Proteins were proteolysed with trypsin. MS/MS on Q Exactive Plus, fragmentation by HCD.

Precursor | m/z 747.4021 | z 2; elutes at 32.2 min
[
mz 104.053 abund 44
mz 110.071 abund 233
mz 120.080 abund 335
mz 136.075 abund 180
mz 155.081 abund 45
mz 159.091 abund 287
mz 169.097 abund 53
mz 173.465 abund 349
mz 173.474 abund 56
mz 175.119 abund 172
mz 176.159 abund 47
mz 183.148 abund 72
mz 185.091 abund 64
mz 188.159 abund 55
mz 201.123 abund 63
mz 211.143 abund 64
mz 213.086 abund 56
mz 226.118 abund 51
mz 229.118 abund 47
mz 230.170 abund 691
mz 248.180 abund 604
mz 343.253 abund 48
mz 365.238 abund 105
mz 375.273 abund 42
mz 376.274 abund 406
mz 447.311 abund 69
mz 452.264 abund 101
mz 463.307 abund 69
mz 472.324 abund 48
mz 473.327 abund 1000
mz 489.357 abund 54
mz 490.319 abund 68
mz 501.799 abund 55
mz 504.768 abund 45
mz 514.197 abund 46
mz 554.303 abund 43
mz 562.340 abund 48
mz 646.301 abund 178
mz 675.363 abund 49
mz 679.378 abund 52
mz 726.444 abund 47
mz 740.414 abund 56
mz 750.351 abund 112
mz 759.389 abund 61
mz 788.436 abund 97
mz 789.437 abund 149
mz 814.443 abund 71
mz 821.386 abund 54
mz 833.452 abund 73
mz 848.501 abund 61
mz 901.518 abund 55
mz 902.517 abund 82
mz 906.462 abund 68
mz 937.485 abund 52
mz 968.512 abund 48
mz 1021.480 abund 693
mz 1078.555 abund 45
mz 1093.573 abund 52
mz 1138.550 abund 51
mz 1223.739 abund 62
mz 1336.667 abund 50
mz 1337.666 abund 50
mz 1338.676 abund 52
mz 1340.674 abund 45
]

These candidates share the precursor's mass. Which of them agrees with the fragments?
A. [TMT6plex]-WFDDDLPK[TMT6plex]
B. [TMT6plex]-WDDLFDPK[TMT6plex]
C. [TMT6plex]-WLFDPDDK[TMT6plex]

Best fit: B

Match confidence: 99%
Labelled peaks:
m/z 120.080: immonium F
m/z 159.091: immonium W
m/z 230.170: cleaved tag
m/z 376.274: y1
m/z 473.327: y2
m/z 646.301: b3
m/z 759.389: b4
m/z 848.501: y5
m/z 906.462: b5
m/z 1021.480: b6
m/z 1078.555: y7